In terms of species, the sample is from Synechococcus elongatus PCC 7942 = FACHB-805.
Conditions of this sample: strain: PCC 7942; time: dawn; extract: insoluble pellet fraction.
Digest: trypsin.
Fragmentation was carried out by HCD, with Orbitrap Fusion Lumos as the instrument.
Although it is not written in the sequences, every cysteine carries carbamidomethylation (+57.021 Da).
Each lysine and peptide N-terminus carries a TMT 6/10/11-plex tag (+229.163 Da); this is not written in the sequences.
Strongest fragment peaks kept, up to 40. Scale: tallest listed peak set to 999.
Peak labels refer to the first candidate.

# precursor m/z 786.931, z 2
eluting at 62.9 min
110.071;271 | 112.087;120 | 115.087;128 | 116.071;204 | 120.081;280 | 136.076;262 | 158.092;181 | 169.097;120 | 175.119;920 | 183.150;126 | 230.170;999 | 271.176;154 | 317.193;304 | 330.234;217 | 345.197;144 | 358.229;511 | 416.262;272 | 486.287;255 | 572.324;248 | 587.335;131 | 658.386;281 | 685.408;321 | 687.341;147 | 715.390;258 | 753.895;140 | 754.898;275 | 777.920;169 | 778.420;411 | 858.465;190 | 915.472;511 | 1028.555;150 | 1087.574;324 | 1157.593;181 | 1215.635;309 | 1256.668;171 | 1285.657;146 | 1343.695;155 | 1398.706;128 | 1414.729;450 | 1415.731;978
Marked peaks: y1 at 175.119, y3 at 416.262, y5 at 658.386, y7 at 858.465, y9 at 1087.574, y10 at 1215.635, b1 at 358.229, b2 at 486.287, b3 at 587.335, b4 at 715.390, b6 at 915.472, b7 at 1028.555, b8 at 1157.593, b9 at 1285.657, y1-NH3 at 158.092, y2-NH3 at 271.176, a1 at 330.234, parent-H2O++ at 777.920, parent-NH3++ at 778.420, Imm-R-NH3 at 112.087, tag ion at 230.170
Proposed peptide: QQTQAEIEQLR
Probability correct: 0.99
Modified residues: only the fixed ones
Elemental formula: C63[13C]4H114N19[15N]O23
Theoretical neutral mass: 1571.8470 Da
Matched intensity: 58%
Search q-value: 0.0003
Observed mass: 1571.847 Da